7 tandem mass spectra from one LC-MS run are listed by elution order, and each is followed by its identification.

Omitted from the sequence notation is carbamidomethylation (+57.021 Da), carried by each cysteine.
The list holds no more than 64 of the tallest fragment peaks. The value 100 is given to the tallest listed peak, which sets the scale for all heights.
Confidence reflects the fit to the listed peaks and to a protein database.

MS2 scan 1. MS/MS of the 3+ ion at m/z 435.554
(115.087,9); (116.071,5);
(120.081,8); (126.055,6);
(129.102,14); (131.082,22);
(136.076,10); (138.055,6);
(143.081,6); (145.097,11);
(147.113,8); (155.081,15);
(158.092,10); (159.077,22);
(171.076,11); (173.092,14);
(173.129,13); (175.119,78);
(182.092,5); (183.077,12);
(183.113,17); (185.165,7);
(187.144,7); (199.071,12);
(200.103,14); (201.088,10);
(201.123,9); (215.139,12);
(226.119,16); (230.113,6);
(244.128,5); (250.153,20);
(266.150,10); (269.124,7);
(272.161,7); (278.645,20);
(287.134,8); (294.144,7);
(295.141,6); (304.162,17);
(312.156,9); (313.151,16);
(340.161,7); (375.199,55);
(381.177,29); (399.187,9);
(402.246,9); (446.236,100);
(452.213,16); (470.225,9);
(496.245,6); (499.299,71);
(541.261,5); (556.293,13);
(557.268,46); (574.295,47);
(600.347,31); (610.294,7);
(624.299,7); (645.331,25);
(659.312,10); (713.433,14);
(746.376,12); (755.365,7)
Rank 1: ESLSAATAQAAER
Confidence: 99%
Fragment matches:
ion	m/z
int(AA-CO)	115.087
int(SA-CO)	131.082
int(AA)	143.081
int(AT-CO)	145.097
int(AT-H2O)	155.081
y1-NH3	158.092
int(SA)	159.077
int(AT)	173.092
int(SL-CO)	173.129
y1	175.119
int(AE-H2O)	183.077
int(SL-H2O)	183.113
b2-H2O	199.071
int(AQ)	200.103
int(AE)	201.088
int(SL)	201.123
int(AAT-H2O)	226.119
int(SAA)	230.113
int(AAT)	244.128
int(LSA)	272.161
y5-H2O²⁺	278.645
y2-NH3	287.134
y2	304.162
b3-H2O	312.156
y3	375.199
b4-H2O	399.187
y4	446.236
b5-H2O	470.225
b6-H2O	541.261
y5-NH3	557.268
y5	574.295
y6	645.331
y7	746.376

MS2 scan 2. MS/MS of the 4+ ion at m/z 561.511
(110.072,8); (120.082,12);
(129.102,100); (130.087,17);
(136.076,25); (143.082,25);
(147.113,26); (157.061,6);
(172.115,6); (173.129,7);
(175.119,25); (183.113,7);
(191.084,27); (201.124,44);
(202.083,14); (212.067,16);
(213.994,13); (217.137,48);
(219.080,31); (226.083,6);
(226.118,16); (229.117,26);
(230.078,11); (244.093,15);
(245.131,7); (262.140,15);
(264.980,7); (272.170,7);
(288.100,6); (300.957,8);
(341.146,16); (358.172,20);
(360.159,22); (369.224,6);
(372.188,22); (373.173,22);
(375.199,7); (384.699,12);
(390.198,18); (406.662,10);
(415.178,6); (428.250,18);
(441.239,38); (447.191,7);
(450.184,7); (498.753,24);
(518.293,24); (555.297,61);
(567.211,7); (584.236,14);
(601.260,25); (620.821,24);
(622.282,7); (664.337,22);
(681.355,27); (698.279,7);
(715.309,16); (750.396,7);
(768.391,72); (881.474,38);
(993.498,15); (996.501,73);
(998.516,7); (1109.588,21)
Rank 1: KNDQDNNSSMIDISYKQDK
Confidence: 99%
Fragment matches:
ion	m/z
y1-H2O	129.102
y1-NH3	130.087
imm Y	136.076
y1	147.113
int(IS-CO)	173.129
int(IS-H2O)	183.113
int(SM-CO)	191.084
int(IS)	201.124
int(NS)	202.083
int(MI-CO)	217.137
int(SM)	219.080
b2-NH3	226.118
int(ID)	229.117
int(ND)	230.078
int(DQ)	244.093
int(MI)	245.131
y2	262.140
b3-NH3	341.146
b3	358.172
int(MID)	360.159
y3-H2O	372.188
y3-NH3	373.173
y6²⁺	384.699
y3	390.198
b7-NH3²⁺	406.662
b7²⁺	415.178
y7²⁺	441.239
int(SMID)	447.191
b8-NH3²⁺	450.184
y8²⁺	498.753
y4	518.293
y9²⁺	555.297
b5-NH3	584.236
b5	601.260
y10²⁺	620.821
y11²⁺	664.337
y5	681.355
b6-NH3	698.279
b6	715.309
y6	768.391
y7	881.474
y8	996.501
y9	1109.588

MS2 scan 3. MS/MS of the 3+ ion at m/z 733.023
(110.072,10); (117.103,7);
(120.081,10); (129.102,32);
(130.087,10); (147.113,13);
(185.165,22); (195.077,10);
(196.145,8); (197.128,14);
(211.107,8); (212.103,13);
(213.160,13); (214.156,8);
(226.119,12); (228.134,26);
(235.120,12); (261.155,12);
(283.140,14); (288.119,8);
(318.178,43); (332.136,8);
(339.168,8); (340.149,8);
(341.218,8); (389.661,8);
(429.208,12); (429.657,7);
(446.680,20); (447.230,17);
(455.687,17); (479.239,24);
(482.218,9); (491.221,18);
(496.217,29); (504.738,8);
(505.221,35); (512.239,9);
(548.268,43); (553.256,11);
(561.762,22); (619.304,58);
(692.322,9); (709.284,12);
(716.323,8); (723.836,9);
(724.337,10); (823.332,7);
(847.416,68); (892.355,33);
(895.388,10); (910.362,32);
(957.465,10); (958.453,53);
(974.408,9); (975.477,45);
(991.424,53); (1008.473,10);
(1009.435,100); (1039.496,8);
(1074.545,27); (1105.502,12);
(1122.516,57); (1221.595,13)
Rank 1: NPNASHSDSVLVQIDATEGNK at M+1
Confidence: 90%
Fragment matches:
ion	m/z
imm H	110.072
y1-H2O	129.102
y1-NH3	130.087
y1	147.113
int(VL-CO)	185.165
b2-NH3	195.077
b2	212.103
int(VL)	213.160
int(VQ)	228.134
y2	261.155
int(PNA)	283.140
int(DAT)	288.119
y3	318.178
int(LVQ)	341.218
y4-H2O	429.208
b9-H2O²⁺	446.680
b9²⁺	455.687
y9-H2O²⁺	479.239
b10-H2O²⁺	496.217
b10²⁺	505.221
y5	548.268
b11-NH3²⁺	553.256
b11²⁺	561.762
y6	619.304
y7-H2O	716.323
b8	823.332
y8	847.416
b9-H2O	892.355
b9	910.362
y9-H2O	957.465
y9-NH3	958.453
y9	975.477
b10-H2O	991.424
b10	1009.435
y10	1074.545
b11-NH3	1105.502
b11	1122.516
b12	1221.595

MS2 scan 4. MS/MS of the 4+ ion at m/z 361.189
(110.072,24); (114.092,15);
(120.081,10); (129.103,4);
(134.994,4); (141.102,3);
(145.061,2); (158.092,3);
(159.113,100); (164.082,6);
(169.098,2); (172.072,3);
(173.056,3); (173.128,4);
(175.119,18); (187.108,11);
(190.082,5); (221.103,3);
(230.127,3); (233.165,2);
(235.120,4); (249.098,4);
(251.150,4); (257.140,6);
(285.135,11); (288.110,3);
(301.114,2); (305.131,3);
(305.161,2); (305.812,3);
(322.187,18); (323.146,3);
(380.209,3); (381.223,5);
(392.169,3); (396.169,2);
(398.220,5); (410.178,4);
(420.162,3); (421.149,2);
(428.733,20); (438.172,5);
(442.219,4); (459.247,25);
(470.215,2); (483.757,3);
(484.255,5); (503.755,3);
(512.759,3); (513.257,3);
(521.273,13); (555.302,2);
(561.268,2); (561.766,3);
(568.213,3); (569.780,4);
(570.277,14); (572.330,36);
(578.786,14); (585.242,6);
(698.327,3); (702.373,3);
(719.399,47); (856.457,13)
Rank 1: VSVN[+0.9840]GQHFLHFR
Confidence: 99%
Fragment matches:
ion	m/z
imm H	110.072
imm F	120.081
int(N[+0.9840]G-CO)	145.061
y1-NH3	158.092
a2	159.113
b2-H2O	169.098
int(N[+0.9840]G)	173.056
y1	175.119
b2	187.108
y3²⁺	230.127
int(LH)	251.150
int(HF-CO)	257.140
int(HF)	285.135
int(N[+0.9840]GQ)	301.114
y2-NH3	305.161
y2	322.187
int(GQH)	323.146
int(HFL)	398.220
y6²⁺	428.733
int(N[+0.9840]GQH)	438.172
y3-NH3	442.219
y3	459.247
int(GQHF)	470.215
y8-NH3²⁺	512.759
y8-NH3²⁺ M+1	513.257
y8²⁺	521.273
y4-NH3	555.302
y9-NH3²⁺	570.277
y4	572.330
y9²⁺	578.786
y5-NH3	702.373
y5	719.399
y6	856.457

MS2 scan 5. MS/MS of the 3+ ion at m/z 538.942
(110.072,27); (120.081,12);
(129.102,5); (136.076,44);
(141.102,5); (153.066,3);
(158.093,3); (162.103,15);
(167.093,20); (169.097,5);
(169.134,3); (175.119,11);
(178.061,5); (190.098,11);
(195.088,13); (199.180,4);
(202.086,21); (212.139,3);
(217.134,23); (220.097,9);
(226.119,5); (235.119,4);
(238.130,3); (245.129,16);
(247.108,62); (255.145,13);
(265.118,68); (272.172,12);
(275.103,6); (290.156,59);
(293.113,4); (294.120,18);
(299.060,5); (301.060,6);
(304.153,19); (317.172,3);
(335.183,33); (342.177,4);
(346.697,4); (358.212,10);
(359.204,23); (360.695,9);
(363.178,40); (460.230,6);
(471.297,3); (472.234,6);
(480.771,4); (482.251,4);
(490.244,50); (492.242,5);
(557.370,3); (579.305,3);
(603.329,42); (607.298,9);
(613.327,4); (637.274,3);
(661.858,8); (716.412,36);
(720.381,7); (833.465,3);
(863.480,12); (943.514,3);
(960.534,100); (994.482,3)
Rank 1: EYPAGHPFLLMSPR
Confidence: 99%
Fragment matches:
ion	m/z
imm H	110.072
imm F	120.081
imm Y	136.076
int(PA-CO)	141.102
y1-NH3	158.093
int(GH-CO)	167.093
int(PA)	169.097
y1	175.119
int(GH)	195.088
int(PF-CO)	217.134
int(PAG)	226.119
int(HP)	235.119
int(PF)	245.129
y2-NH3	255.145
a2	265.118
y2	272.172
b2-H2O	275.103
b2	293.113
y3-NH3	342.177
int(PFL)	358.212
y3	359.204
int(PAGH)	363.178
int(PAGHP)	460.230
int(PFLL)	471.297
y4-H2O	472.234
y8²⁺	480.771
y4	490.244
y5	603.329
int(PAGHPF)	607.298
y11²⁺	613.327
b6-H2O	637.274
y12²⁺	661.858
y6	716.412
y7	863.480
y8-NH3	943.514
y8	960.534
b9-H2O	994.482

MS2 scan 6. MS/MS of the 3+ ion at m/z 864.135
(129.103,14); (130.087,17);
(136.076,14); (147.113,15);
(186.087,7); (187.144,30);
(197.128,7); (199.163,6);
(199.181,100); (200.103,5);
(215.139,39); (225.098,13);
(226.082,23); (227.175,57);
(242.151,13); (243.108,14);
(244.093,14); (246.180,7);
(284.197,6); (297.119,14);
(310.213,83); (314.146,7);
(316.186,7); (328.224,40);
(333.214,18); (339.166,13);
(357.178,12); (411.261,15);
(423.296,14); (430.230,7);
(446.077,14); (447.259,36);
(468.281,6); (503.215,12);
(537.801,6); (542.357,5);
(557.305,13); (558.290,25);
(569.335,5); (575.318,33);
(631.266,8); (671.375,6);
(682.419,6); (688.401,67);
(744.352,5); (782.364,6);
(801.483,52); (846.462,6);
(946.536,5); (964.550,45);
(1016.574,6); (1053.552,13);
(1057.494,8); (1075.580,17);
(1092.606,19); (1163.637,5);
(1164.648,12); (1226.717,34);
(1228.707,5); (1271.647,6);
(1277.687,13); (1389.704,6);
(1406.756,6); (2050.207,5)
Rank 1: IITITGTQDQIQNAQYLLQNSVK at M+1
Confidence: 90%
Fragment matches:
ion	m/z
y1-H2O	129.103
y1-NH3	130.087
imm Y	136.076
y1	147.113
int(NA)	186.087
int(IT-CO)	187.144
int(IT-H2O)	197.128
a2	199.181
int(AQ)	200.103
int(IT)	215.139
b2	227.175
int(QI)	242.151
int(QN)	243.108
int(QD)	244.093
y2	246.180
b3-H2O	310.213
int(QNA)	314.146
y3-NH3	316.186
b3	328.224
y3	333.214
int(DQI)	357.178
b4-H2O	423.296
y4-NH3	430.230
y4	447.259
y9-H2O²⁺	537.801
b5	542.357
y5-H2O	557.305
y5-NH3	558.290
y5	575.318
y6-NH3	671.375
b7-H2O	682.419
y6	688.401
y7	801.483
y8-H2O	946.536
y8	964.550
b10-H2O	1053.552
y9-NH3	1075.580
y9	1092.606
y10	1163.637
y10 M+1	1164.648
y11	1277.687

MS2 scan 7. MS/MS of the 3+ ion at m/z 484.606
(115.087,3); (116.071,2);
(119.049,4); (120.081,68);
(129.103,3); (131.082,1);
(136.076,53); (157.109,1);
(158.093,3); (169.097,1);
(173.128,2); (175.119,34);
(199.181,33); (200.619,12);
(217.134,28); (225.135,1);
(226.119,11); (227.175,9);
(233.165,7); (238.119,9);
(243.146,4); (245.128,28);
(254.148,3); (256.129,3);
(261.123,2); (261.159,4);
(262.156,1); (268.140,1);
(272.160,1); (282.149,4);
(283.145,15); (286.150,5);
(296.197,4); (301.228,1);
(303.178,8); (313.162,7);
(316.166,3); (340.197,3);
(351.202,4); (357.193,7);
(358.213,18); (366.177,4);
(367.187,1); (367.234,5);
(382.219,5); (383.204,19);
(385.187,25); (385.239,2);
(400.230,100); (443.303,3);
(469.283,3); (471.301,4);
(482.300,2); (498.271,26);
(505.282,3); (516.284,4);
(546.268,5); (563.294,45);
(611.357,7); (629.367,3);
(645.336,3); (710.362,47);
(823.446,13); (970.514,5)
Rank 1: LISAPFLFYPQR
Confidence: 99%
Fragment matches:
ion	m/z
imm F	120.081
imm Y	136.076
y1-H2O	157.109
y1-NH3	158.093
int(AP)	169.097
y1	175.119
a2	199.181
y3²⁺	200.619
int(PF-CO)	217.134
int(PQ)	226.119
b2	227.175
int(FL-CO)	233.165
int(SAP-H2O)	238.119
int(PF)	245.128
int(ISA-H2O)	254.148
int(SAP)	256.129
int(YP)	261.123
int(FL)	261.159
int(ISA)	272.160
y4²⁺	282.149
y2-NH3	286.150
b3-H2O	296.197
y2	303.178
int(APF)	316.166
int(PFL)	358.213
b4-H2O	367.234
y3-H2O	382.219
y3-NH3	383.204
y3	400.230
b5	482.300
int(PFLF)	505.282
y4-NH3	546.268
y4	563.294
b6-H2O	611.357
b6	629.367
y5	710.362
y6	823.446
y7	970.514

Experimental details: Source species: Homo sapiens. Protease used: trypsin. Note that fragmentation was by HCD.